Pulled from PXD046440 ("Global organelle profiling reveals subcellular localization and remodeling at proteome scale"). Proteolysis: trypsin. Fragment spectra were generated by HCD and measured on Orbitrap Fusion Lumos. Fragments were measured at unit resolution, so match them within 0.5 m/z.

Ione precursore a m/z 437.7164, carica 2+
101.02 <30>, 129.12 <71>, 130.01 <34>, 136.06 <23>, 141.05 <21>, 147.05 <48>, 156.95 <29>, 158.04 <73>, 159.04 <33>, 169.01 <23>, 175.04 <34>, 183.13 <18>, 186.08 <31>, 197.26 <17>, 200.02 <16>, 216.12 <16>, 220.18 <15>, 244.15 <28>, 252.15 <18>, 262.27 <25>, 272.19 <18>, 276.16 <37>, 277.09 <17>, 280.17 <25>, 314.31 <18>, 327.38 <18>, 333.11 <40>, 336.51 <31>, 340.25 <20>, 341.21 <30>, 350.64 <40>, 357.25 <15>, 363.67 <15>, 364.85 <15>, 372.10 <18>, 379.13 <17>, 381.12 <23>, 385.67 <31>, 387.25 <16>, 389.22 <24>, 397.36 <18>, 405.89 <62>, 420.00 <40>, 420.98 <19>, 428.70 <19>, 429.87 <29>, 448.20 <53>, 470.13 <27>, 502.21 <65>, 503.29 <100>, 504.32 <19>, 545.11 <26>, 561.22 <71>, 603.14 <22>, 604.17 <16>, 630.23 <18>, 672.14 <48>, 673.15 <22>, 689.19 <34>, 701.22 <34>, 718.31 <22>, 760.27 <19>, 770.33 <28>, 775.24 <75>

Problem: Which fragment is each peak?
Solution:
| m/z | ion |
|---|---|
| 147.05 | y(1)+ +K |
| 333.11 | y(3)+ +AD |
| 448.20 | y(4)+ +D |
| 561.22 | y(5)+ +L |
| 689.19 | y(6)+ +Q |
| 760.27 | y(7)+ +A |
| 186.08 | b(2)+ +NA |
| 129.12 | y(1)-H2O+ |
| 169.01 | b(2)-NH3+ |
| 158.04 | a(2)+ |
| 428.70 | p-H2O++ |

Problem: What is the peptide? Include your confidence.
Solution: NAQLDADK 0.99